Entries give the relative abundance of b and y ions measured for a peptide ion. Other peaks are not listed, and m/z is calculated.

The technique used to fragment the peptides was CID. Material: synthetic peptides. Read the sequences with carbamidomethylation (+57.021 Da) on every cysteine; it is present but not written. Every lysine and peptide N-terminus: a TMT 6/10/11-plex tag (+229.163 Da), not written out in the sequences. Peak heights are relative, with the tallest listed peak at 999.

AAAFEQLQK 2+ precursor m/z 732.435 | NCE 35
301.2073  543 = b1+
372.2444  683 = b2+
373.2421  105 = y4++
376.2757  964 = y1+
443.2816  719 = b3+
504.3343  719 = y2+
590.3500  736 = b4+
617.4184  736 = y3+
719.3926  754 = b5+
745.4769  999 = y4+
847.4511  736 = b6+
874.5195  859 = y5+
960.5352  648 = b7+
1021.5880  929 = y6+
1088.5938  876 = b8+
1092.6251  719 = y7+
1163.6622  806 = y8+

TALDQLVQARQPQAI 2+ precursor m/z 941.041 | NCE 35
331.1976  95 = y3+
402.2550  143 = b2+
428.2504  95 = y4+
456.2565  48 = y8++
515.3391  95 = b3+
556.3090  143 = y5+
626.3621  95 = y11++
630.3660  999 = b4+
663.3906  190 = b10++
712.4100  380 = y6+
727.4199  380 = b11++
740.4175  48 = y13++
758.4246  238 = b5+
775.9361  48 = y14++
775.9462  48 = b12++
783.4471  238 = y7+
839.9755  714 = b13++
871.5087  523 = b6+
875.4941  666 = b14++
911.5057  571 = y8+
970.5771  238 = b7+
1010.5742  238 = y9+
1098.6356  143 = b8+
1123.6582  143 = y10+
1169.6727  95 = b9+
1251.7168  666 = y11+
1325.7739  95 = b10+
1366.7438  95 = y12+
1453.8324  143 = b11+
1479.8278  95 = y13+
1550.8649  48 = y14+

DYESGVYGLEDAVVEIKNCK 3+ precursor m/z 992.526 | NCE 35
345.1971  200 = b1+
376.2757  180 = y1+
504.3073  120 = y4++
508.2605  170 = b2+
536.3064  200 = y2+
560.8493  300 = y5++
625.3705  270 = y6++
637.3031  430 = b3+
650.3493  410 = y3+
674.9048  370 = y7++
724.3351  290 = b4+
759.9575  849 = y9++
781.3566  460 = b5+
817.4710  230 = y10++
880.4250  999 = b6+
881.9923  480 = y11++
938.5344  190 = y12++
967.0450  370 = y13++
1007.6072  480 = y4+
1043.4883  629 = b7+
1048.5768  599 = y14++
1098.1110  130 = y15++
1100.5098  480 = b8+
1120.6913  440 = y5+
1126.6217  280 = y16++
1163.6146  430 = b17++
1170.1377  569 = y17++
1213.5939  260 = b9+
1220.6360  220 = b18++
1234.6589  170 = y18++
1249.7339  589 = y6+
1300.6514  150 = b19++
1316.1907  180 = y19++
1342.6365  170 = b10+
1348.8022  509 = y7+
1447.8707  130 = y8+
1457.6633  569 = b11+
1518.9078  100 = y9+
1528.7004  170 = b12+
1627.7689  150 = b13+
1633.9347  50 = y10+
1726.8373  70 = b14+
1762.9773  50 = y11+
1855.8799  90 = b15+
1933.0829  20 = y13+
1968.9640  30 = b16+

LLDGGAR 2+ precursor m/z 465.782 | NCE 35
175.1190  60 = y1+
343.2543  110 = b1+
360.1990  999 = y4+
456.3383  110 = b2+
475.2259  20 = y5+
571.3653  969 = b3+
588.3100  70 = y6+
628.3867  20 = b4+
685.4082  80 = b5+
756.4453  110 = b6+

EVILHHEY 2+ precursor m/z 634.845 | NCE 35
293.1244  30 = y4++
359.2128  20 = b1+
411.2578  60 = b5++
448.1827  210 = y3+
458.2812  70 = b2+
479.7872  340 = b6++
544.3085  999 = b7++
571.3653  90 = b3+
585.2416  50 = y4+
684.4493  260 = b4+
698.3256  20 = y5+
821.5082  549 = b5+
958.5671  20 = b6+